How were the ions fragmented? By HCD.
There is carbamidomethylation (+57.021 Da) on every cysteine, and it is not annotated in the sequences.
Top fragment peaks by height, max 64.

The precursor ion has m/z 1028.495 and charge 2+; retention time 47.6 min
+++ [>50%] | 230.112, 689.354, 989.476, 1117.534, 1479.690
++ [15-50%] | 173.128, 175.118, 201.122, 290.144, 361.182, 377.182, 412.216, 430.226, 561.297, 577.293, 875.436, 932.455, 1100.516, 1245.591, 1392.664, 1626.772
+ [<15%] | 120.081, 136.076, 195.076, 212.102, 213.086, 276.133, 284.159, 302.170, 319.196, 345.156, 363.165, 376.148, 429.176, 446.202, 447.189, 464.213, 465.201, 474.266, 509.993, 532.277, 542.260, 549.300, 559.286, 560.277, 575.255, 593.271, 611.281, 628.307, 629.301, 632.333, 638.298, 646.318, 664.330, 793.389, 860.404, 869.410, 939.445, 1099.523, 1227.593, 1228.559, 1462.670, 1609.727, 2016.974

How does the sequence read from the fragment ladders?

The precursor at m/z 1028.495 with charge 2+ has a neutral mass of 2054.975 Da.

y ladder as read from the C-terminus, with water plus a proton (19.018) as the base:
y1 175.118: +156.100 = R
y2 290.144: +115.026 = D
y3 361.182: +71.038 = A
y4 474.266: +113.084 = L/I
y5 561.297: +87.031 = S
y6 632.333: +71.036 = A
y7 689.354: +57.021 = G
y8 875.436: +186.082 = W
y9 932.455: +57.019 = G
y10 989.476: +57.021 = G
y11 1117.534: +128.058 = Q
y12 1245.591: +128.057 = Q
y13 1392.664: +147.073 = F
y14 1479.690: +87.026 = S
y15 1626.772: +147.082 = F
Between the last y ion and the whole peptide (MH+): 429.21 = residues not identified by this step

b-ion ladder, read starting at the N-terminus, from a single proton (1.007):
b2 201.122: +200.115 = maybe L/I + S, or T + V; order not shown
b3 302.170: +101.048 = T
b4 430.226: +128.056 = Q
b5 577.293: +147.067 = F
b6 664.330: +87.037 = S
b8 939.445: +275.115 = maybe F + Q, or K + M(+15.99); order not shown

Reading, N- to C-terminus: [gap 200.115]TQFSFQQGGWGASLADR (unresolved stretches are given as masses). L = Leu or Ile.

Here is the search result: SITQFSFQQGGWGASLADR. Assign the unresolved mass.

200.115: SI, 200.116 by calculation
Peptide mass: 2054.981 Da (calculated).

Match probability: 0.99
Annotation:
| m/z | ion |
|---|---|
| 175.118 | y1+ |
| 290.144 | y2+ |
| 361.182 | y3+ |
| 474.266 | y4+ |
| 561.297 | y5+ |
| 632.333 | y6+ |
| 689.354 | y7+ |
| 875.436 | y8+ |
| 932.455 | y9+ |
| 989.476 | y10+ |
| 1117.534 | y11+ |
| 1245.591 | y12+ |
| 1392.664 | y13+ |
| 1479.690 | y14+ |
| 1626.772 | y15+ |
| 201.122 | b2+ |
| 302.170 | b3+ |
| 430.226 | b4+ |
| 577.293 | b5+ |
| 664.330 | b6+ |
| 939.445 | b8+ |
| 1099.523 | y11-H2O+ |
| 1100.516 | y11-NH3+ |
| 1227.593 | y12-H2O+ |
| 1228.559 | y12-NH3+ |
| 1462.670 | y14-NH3+ |
| 1609.727 | y15-NH3+ |
| 284.159 | b3-H2O+ |
| 412.216 | b4-H2O+ |
| 559.286 | b5-H2O+ |
| 646.318 | b6-H2O+ |
| 793.389 | b7-H2O+ |
| 173.128 | a2+ |
| 549.300 | a5+ |
| 212.102 | int. TQ-H2O |
| 230.112 | int. TQ |
| 276.133 | int. QF |
| 345.156 | int. QFS-H2O |
| 363.165 | int. QFS |
| 377.182 | int. TQF |
| 464.213 | int. TQFS |
| 120.081 | imm. F |